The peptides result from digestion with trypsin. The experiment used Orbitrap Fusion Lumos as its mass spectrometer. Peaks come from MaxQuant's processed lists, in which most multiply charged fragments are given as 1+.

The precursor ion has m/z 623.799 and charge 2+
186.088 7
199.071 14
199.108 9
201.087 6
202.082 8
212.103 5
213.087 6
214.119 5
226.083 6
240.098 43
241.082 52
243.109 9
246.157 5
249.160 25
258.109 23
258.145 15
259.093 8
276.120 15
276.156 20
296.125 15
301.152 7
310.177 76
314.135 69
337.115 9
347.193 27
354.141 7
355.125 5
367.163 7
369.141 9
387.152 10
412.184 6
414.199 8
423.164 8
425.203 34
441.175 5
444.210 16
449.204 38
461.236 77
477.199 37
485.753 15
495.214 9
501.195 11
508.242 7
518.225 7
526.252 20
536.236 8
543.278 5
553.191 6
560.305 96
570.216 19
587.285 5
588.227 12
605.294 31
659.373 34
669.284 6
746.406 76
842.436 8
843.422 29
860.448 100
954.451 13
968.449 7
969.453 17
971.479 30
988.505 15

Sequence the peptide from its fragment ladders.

The neutral mass calculated from the precursor m/z 623.799 and charge 2+ is 1245.583 Da.

y fragments, read from the C-terminus, starting with one water and one proton (19.018):
y2 276.156: +257.138 = maybe E + K, or R + T; order not shown
y3 347.193: +71.037 = A
y4 461.236: +114.043 = N
y5 560.305: +99.069 = V
y6 659.373: +99.068 = V
y7 746.406: +87.033 = S
y8 860.448: +114.042 = N
y9 988.505: +128.057 = Q
Whole peptide (MH+) minus the last y ion: 258.09 = possibly E + E

Stepping through the b ions from the N-terminus, beginning from a proton (1.007):
b2 259.093: +258.086 = possibly E + E
b3 387.152: +128.059 = Q
b4 501.195: +114.043 = N
b5 588.227: +87.032 = S

Combined: <258.086>QNSVVNA<257.138>. These steps give only the mass of each gap.

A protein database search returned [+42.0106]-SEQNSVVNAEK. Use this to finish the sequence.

Gap 258.086 -> [+42.0106]-SE (258.085)
Gap 257.138 -> EK (257.138)
Peptide mass: 1245.584 Da (calculated).

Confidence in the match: confident
Peak labels:
| m/z | ion |
|---|---|
| 186.09 | int. NA |
| 201.09 | int. AE |
| 202.08 | int. NS |
| 214.12 | int. VN |
| 240.10 | int. EQ-H2O |
| 241.08 | b2-H2O |
| 243.11 | int. QN |
| 258.11 | int. EQ |
| 258.15 | y2-H2O |
| 259.09 | b2 |
| 276.16 | y2 |
| 301.15 | int. NSV |
| 347.19 | y3 |
| 369.14 | b3-H2O |
| 387.15 | b3 |
| 414.20 | int. VNAE |
| 444.21 | y4-NH3 |
| 461.24 | y4 |
| 485.75 | y9-H2O++ |
| 501.20 | b4 |
| 543.28 | y5-NH3 |
| 560.31 | y5 |
| 570.22 | b5-H2O |
| 588.23 | b5 |
| 659.37 | y6 |
| 669.28 | b6-H2O |
| 746.41 | y7 |
| 842.44 | y8-H2O |
| 843.42 | y8-NH3 |
| 860.45 | y8 |
| 971.48 | y9-NH3 |
| 988.51 | y9 |